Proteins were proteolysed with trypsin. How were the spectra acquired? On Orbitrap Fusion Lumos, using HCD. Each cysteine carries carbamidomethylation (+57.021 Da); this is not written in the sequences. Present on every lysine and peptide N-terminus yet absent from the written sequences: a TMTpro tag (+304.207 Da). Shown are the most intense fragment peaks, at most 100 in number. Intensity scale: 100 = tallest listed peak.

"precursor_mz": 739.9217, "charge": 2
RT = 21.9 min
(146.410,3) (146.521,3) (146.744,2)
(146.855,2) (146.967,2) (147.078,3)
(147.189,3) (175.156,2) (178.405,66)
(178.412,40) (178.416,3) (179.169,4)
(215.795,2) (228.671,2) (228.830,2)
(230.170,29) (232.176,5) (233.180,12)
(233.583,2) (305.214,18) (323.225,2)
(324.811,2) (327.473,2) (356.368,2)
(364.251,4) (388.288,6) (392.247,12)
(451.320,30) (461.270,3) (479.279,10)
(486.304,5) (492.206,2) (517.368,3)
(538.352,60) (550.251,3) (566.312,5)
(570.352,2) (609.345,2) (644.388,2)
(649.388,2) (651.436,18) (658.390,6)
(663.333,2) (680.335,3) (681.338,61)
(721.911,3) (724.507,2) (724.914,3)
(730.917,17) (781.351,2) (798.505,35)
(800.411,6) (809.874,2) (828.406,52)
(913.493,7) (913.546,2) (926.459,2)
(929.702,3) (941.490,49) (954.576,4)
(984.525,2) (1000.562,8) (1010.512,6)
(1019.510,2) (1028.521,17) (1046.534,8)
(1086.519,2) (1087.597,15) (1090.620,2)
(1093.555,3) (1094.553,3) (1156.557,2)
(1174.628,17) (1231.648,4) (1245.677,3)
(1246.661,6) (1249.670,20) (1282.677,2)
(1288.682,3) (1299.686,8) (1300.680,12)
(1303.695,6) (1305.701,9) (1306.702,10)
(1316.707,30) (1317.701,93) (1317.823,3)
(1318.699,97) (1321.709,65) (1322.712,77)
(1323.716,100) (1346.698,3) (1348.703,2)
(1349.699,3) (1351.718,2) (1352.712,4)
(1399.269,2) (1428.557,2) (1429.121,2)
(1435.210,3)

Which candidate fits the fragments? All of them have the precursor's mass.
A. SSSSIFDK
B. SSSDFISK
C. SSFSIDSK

B

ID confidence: 99%
Identified fragments:
- whole tag, 305.21
- a1+, 364.25
- b1+, 392.25
- y1+, 451.32
- b2-H2O+, 461.27
- b2+, 479.28
- y2+, 538.35
- b3+, 566.31
- y3+, 651.44
- b4-H2O+, 663.33
- b4+, 681.34
- precursor-H2O++, 730.92
- y4+, 798.51
- a5+, 800.41
- b5+, 828.41
- a6+, 913.49
- b6+, 941.49
- y6+, 1000.56
- b7-H2O+, 1010.51
- b7+, 1028.52
- y7+, 1087.60